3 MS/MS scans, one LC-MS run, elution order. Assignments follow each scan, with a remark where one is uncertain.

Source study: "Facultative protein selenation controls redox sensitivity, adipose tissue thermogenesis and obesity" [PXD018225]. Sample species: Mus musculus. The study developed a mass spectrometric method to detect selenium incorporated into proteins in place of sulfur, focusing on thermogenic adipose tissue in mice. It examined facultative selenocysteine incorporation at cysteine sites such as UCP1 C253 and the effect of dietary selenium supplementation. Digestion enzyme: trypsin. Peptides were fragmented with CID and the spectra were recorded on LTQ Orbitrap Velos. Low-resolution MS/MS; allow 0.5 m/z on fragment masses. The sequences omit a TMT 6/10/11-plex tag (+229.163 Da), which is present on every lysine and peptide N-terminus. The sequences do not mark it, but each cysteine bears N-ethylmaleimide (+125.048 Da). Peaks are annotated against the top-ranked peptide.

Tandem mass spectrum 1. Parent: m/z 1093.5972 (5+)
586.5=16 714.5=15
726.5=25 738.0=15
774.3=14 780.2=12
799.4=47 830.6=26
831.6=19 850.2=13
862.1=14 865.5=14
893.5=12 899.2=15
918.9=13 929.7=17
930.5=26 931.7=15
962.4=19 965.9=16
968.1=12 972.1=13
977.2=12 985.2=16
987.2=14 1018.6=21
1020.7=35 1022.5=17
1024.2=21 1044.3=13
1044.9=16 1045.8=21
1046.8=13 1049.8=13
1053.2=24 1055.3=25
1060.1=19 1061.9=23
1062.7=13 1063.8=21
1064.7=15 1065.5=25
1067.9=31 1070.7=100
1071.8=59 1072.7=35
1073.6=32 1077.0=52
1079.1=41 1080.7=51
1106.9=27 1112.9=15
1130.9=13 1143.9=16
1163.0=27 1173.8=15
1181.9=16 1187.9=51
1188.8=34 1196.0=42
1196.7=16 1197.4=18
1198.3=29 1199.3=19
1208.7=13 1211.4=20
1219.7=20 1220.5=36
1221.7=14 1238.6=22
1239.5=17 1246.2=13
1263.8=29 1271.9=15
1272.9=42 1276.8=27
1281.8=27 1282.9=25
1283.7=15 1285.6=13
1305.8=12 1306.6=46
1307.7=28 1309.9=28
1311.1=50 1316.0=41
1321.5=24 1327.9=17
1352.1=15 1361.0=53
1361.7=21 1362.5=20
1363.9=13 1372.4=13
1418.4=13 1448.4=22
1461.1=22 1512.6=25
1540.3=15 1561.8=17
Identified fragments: 865.5 (b5), 929.7 (y4), 1070.7 (y13++), 1077.0 (b14++), 1187.9 (y15++), 1198.3 (b16++), 1271.9 (b17++), 1361.0 (y19++), 1461.1 (y21++)
Best candidate: M[+15.9949]FILDKVEGDTCSLNEFSITGSTYAPIGEVQKDDKPVK selected as M+2
Match confidence: 0.80
Not ruled out: M[+15.9949]FILDKVEGDTCSLN[+0.9840]EFSITGSTYAPIGEVQKDDKPVK selected as M+1, 0.05; anything else, 0.15
The extra dalton could be deamidation or an isotope peak.
Protein match: Sarcoplasmic/endoplasmic reticulum calcium ATPase 2 (Atp2a2, O55143) | Residues: 366-403

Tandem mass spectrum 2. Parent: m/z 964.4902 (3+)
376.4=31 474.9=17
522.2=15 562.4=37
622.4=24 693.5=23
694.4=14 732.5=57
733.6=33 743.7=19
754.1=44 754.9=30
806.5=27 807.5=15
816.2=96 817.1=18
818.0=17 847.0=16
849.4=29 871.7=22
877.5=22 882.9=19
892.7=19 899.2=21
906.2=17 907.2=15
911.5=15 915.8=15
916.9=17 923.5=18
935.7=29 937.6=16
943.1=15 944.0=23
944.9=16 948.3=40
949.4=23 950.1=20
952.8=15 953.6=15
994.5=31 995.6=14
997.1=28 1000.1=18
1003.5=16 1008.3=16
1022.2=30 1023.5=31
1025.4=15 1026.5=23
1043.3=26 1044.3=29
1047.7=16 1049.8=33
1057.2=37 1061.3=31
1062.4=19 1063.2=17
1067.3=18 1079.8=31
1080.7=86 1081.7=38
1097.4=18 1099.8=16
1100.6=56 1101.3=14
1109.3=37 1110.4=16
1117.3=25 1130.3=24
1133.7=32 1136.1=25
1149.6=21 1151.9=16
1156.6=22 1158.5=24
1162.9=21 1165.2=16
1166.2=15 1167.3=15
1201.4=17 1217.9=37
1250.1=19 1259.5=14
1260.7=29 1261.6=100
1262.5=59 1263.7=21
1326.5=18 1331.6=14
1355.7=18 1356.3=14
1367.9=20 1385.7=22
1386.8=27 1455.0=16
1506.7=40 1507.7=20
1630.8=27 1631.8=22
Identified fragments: 376.4 (y1), 562.4 (y2), 732.5 (y4), 733.6 (y4 isotope), 816.2 (y12++), 849.4 (b5), 906.2 (b14++), 915.8 (y14++), 948.3 (b6), 949.4 (b6 isotope), 994.5 (y6), 995.6 (y6 isotope), 1022.2 (y16++), 1023.5 (b16++), 1079.8 (y17++), 1080.7 (b17++), 1109.3 (b18++), 1217.9 (y19++), 1261.6 (b9), 1262.5 (b9 isotope), 1630.8 (y12), 1631.8 (y12 isotope)
Best candidate: IDFEDVIAEPEGT[+27.9949]HSFDGIWK
Match confidence: 0.65
Not ruled out: IDFEDVIAEPEGTHS[+27.9949]FDGIWK, 0.20; anything else, 0.15
Same sequence; the site is what is uncertain.
Protein match: Caveolin-1 (Cav1, P49817) | Residues: 66-86

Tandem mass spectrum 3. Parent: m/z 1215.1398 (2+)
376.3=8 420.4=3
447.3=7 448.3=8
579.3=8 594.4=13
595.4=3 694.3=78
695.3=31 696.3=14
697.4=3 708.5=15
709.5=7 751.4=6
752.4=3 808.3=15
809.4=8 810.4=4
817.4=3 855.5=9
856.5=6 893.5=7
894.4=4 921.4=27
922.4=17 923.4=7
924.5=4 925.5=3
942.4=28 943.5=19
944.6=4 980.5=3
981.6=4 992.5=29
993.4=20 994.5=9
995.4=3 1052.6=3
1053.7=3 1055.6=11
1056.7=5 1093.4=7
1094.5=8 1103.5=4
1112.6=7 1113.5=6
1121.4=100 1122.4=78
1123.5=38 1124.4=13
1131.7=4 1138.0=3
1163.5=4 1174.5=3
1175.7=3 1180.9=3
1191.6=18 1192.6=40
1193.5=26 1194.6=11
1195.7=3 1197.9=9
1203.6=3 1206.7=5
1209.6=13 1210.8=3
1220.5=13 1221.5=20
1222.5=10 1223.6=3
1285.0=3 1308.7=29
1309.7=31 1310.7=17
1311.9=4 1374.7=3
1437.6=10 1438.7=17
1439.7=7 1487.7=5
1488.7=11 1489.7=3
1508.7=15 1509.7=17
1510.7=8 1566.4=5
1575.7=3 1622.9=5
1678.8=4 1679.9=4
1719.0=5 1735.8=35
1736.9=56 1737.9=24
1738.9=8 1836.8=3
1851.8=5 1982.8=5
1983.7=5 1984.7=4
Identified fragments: 376.3 (y1), 447.3 (y2), 579.3 (b3), 594.4 (y3), 595.4 (y3 isotope), 694.3 (b4), 695.3 (b4 isotope), 708.5 (y4), 709.5 (y4 isotope), 751.4 (b5), 752.4 (b5 isotope), 808.3 (b6), 809.4 (b6 isotope), 855.5 (y5), 856.5 (y5 isotope), 893.5 (a7), 921.4 (b7), 922.4 (b7 isotope), 942.4 (y6), 943.5 (y6 isotope), 992.5 (b8), 993.4 (b8 isotope), 1055.6 (y7), 1056.7 (y7 isotope), 1093.4 (a9), 1094.5 (y8-H2O), 1103.5 (b9-H2O), 1112.6 (y8), 1113.5 (y8 isotope), 1121.4 (b9), 1122.4 (b9 isotope), 1191.6 (y9-H2O), 1192.6 (y9-NH3), 1193.5 (y9-NH3 isotope), 1203.6 (b10-NH3), 1209.6 (y9), 1210.8 (y9 isotope), 1220.5 (b10), 1308.7 (y10), 1374.7 (b12), 1437.6 (y11), 1487.7 (b13), 1508.7 (y12), 1509.7 (y12 isotope), 1678.8 (y14), 1679.9 (y14 isotope), 1735.8 (y15), 1982.8 (b17), 1983.7 (b17 isotope)
Best candidate: SMMN[+0.9840]GGLAEVPGLSFNFAK
Match confidence: 0.99
Not ruled out: -
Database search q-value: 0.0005 | Protein match: Peroxisomal multifunctional enzyme type 2 (Hsd17b4, P51660) | Residues: 384-402